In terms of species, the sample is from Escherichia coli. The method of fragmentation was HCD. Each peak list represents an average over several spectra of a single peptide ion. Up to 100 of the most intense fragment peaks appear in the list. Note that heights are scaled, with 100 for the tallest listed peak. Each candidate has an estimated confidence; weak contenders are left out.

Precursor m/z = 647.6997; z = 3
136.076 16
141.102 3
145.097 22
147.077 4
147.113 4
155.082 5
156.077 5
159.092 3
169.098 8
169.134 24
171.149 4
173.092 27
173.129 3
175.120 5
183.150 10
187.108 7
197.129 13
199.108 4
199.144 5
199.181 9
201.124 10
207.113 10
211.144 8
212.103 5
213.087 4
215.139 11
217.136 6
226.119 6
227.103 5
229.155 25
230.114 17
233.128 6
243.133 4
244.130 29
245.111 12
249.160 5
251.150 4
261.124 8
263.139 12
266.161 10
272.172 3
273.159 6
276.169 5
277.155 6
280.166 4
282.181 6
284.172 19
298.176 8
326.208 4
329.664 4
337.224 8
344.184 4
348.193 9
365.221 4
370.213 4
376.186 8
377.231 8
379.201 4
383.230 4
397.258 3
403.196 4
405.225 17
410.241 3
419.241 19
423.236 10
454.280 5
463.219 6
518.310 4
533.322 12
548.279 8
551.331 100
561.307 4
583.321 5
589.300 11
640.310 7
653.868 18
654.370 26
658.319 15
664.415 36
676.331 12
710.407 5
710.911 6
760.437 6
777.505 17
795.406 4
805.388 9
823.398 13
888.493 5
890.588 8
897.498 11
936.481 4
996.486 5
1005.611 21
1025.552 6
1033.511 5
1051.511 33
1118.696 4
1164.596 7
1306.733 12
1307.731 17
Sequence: PVTSGFSFIDLIIPGLHK
Conf.: near certain
Alternative assignments: none found
Mods: none; Molecular formula: C93H145N21O24; Theoretical neutral mass: 1940.0771 Da; Bond coverage: 14 of 17
Fragment ions: 147.113 is y1, 169.134 is a2, 197.129 is b2, 266.161 is y2-18, 276.169 is y5^2, 280.166 is b3-18, 284.172 is y2, 298.176 is b3, 348.193 is internal SFI, 376.186 is internal FID, 397.258 is y3, 405.225 is internal PGLH, 454.280 is y4, 463.219 is internal SFID, 551.331 is y5, 561.307 is a6, 589.300 is b6, 658.319 is b7-18, 664.415 is y6, 676.331 is b7, 777.505 is y7, 795.406 is a8, 805.388 is b8-18, 823.398 is b8, 890.588 is y8, 936.481 is b9, 1005.611 is y9, 1051.511 is b10, 1118.696 is y10, 1164.596 is b11